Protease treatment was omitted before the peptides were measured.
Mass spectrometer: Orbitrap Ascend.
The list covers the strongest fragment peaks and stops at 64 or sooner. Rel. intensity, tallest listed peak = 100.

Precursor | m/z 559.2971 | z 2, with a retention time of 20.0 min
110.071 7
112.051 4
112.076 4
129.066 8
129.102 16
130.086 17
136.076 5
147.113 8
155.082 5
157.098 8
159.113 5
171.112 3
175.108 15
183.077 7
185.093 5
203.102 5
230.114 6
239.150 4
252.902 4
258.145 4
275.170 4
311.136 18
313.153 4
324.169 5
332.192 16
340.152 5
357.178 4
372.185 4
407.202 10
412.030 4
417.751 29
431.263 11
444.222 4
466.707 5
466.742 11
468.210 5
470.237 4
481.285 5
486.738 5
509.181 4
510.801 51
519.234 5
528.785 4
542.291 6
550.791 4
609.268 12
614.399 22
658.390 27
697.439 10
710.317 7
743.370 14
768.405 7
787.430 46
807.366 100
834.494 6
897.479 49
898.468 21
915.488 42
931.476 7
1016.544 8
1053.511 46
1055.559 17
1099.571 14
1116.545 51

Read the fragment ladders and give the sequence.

A neutral mass of 1116.580 Da follows from the precursor at m/z 559.2971 with charge 2+.

y series read C-terminus first; origin at water plus a proton (19.018):
y1 147.113: +128.095 = K
y2 275.170: +128.057 = Q
y3 332.192: +57.022 = G
y4 431.263: +99.071 = V
y6 658.390: +227.127 = a gap (could be A + R, or L/I + N, or Q + V, in either order)
y7 787.430: +129.040 = E
y8 915.488: +128.058 = Q
y9 1016.544: +101.056 = T
Step from the final y ion to the whole peptide (MH+): 101.04 = T

Partial sequence: TTQE[227.127]VGQK.

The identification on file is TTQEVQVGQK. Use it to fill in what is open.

Gap 227.127 -> VQ (227.127)
Peptide mass: 1116.578 Da (calculated).

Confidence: firm
Ion assignments: y8-18 at 897.479 | y7 at 787.430 | y8 at 915.488 | y6 at 658.390 | y8-17 at 898.468 | y1-17 at 130.086 | y3 at 332.192 | y1-18 at 129.102 | a2 at 175.108 | y4 at 431.263 | y9 at 1016.544 | y1 at 147.113 | y5-17 at 542.291 | b2 at 203.102 | b2-18 at 185.093 | p-17^2 at 550.791 | y2-17 at 258.145 | internal-QEV at 357.178 | y2 at 275.170 | b3-18 at 313.153